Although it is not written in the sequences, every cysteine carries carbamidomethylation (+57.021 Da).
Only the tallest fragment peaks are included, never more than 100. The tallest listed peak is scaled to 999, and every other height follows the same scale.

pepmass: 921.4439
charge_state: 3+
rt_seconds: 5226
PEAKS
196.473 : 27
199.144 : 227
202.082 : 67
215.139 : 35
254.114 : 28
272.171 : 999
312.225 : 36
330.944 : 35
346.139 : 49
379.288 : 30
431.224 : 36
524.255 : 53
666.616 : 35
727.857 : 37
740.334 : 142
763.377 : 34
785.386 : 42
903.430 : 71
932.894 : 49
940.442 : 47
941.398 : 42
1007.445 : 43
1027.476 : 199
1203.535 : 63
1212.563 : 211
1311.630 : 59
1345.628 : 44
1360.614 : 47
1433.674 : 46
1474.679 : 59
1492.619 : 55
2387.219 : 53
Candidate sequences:
* VVLSNASNITSSDYVNASSITDHDPR, 0.90
Error: -2.0 ppm
Cleavages seen: 10 of 25
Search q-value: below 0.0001
From protein: PTPRN (MEDL_47293, A0A8S3TLW6)
Residues: 705-730
Protein's organism: Mytilus edulis
Neutral mass: 2761.310 Da
Stretches of unproven order: S4-D13, N16-A17, S19-I20, T21-D22, H23-D24, P25-R26
Explained peaks: 272.171 is y(2), 524.255 is y(4), 740.334 is y(6), 940.442 is y(8), 1027.476 is y(9), 1212.563 is y(11), 1311.630 is y(12), 1474.679 is y(13), 199.144 is b(2), 312.225 is b(3), 1433.674 is b(14)-H2O, 202.082 is internal SN, 215.139 is internal IT

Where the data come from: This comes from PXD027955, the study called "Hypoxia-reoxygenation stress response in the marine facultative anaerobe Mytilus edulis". The sample comes from Mytilus edulis. Recorded for this sample: material: digestive gland mitochondria; extract: phosphoprotein enrichment; treatment: normoxic control. Proteins were cut into peptides with trypsin. Instrument: Q Exactive.